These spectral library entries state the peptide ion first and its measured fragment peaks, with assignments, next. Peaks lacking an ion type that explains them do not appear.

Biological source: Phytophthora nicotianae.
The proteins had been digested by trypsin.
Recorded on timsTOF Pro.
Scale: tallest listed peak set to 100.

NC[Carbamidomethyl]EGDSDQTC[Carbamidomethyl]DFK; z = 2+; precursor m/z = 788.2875
  275.081, 2% = b2
  294.184, 1% = y2
  404.125, 3% = b3
  409.209, 1% = y3
  461.142, 1% = b4
  559.149, 1% = b5-NH3
  569.241, 3% = y4
  576.174, 3% = b5
  670.289, 6% = y5
  778.235, 1% = b7
  781.324, 1% = y6-NH3
  798.345, 4% = y6
  906.294, 2% = b8
  913.379, 3% = y7
  1000.406, 6% = y8
  1115.441, 4% = y9
  1172.460, 11% = y10
  1282.401, 1% = b11
  1301.501, 12% = y11
  1443.519, 2% = y12-H2O
  1461.534, 10% = y12
  1575.574, 100% = prec
Match confidence: 99%

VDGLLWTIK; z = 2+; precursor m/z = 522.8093
  361.246, 7% = y3
  401.218, 7% = internal-LWT
  514.291, 3% = prec-NH3++
  530.294, 4% = y4-NH3
  547.323, 17% = y4
  642.394, 2% = y5-H2O
  660.410, 60% = y5
  773.496, 3% = y6
  830.520, 81% = y7
  945.540, 100% = y8
Match confidence: 99%

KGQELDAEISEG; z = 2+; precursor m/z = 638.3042
  292.117, 13% = y3
  316.117, 10% = internal-DAE
  556.305, 19% = b5
  591.782, 16% = b11-H2O++
  671.342, 7% = b6
  742.369, 18% = b7
  871.417, 100% = b8
  966.486, 8% = b9-H2O
  984.503, 93% = b9
  1053.523, 17% = b10-H2O
  1071.527, 21% = b10
Match confidence: 99%

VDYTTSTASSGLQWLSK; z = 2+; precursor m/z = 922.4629
  479.216, 6% = b4
  533.311, 12% = y4
  562.255, 9% = b5-H2O
  580.265, 6% = b5
  649.288, 8% = b6-H2O
  661.367, 13% = y5
  667.293, 6% = b6
  750.331, 12% = b7-H2O
  768.344, 4% = b7
  774.452, 6% = y6
  821.372, 22% = b8-H2O
  908.398, 11% = b9-H2O
  918.514, 22% = y8
  926.419, 6% = b9
  995.438, 8% = b10-H2O
  1005.543, 49% = y9
  1076.578, 39% = y10
  1177.627, 20% = y11
  1264.661, 28% = y12
  1365.713, 17% = y13
  1466.757, 4% = y14
  1629.814, 20% = y15
  1843.912, 100% = prec
Match confidence: 99%